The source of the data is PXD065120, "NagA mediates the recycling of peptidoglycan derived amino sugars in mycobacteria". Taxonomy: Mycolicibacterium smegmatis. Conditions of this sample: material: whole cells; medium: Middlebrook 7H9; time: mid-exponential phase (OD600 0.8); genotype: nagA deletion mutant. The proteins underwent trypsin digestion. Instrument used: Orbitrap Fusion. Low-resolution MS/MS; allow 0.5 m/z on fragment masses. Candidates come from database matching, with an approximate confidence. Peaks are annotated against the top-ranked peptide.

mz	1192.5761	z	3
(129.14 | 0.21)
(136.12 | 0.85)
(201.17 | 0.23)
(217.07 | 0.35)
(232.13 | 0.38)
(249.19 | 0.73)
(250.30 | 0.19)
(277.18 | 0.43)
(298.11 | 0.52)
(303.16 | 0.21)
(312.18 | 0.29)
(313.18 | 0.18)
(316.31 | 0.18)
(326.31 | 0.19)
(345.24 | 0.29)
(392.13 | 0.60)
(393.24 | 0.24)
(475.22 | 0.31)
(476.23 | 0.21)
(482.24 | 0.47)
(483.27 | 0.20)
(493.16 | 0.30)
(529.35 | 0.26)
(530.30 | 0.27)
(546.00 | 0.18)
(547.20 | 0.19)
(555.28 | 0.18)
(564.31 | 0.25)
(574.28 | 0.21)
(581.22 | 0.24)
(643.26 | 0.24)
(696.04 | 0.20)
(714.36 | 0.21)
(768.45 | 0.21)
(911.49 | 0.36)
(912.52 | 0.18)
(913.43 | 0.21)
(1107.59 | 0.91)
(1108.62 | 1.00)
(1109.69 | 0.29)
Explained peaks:
  232.13 y2 +GR
  345.24 y3 +I
  482.24 y4 +H
  581.22 y5 +V
  911.49 y9
  1107.59 y11 +PV
  277.18 b2 +YL
  392.13 b3 +D
  493.16 b4 +T
  475.22 b4-H2O
  574.28 b5-H2O
  249.19 a2
  564.31 y5-NH3 or a5
  136.12 imm. Y
  483.27 y4 13C
  912.52 y9 13C
Best match: YLDTVAGGSAADIAALYADDATVEDPVGSGEVHIGR [90%]
Calculated monoisotopic mass: 3574.7064 Da; Mass error: +0.0 ppm; Explained intensity: 51%; Backbone bonds with an ion: 9 of 35; From protein: Steroid Delta-isomerase (MSMEI_5120, I7GF19); Location: 15-50; Observed mass: 3574.706 Da; Residues whose order the peaks leave open: Y1-L2, V5-D25, P26-V27, G28-E31, G35-R36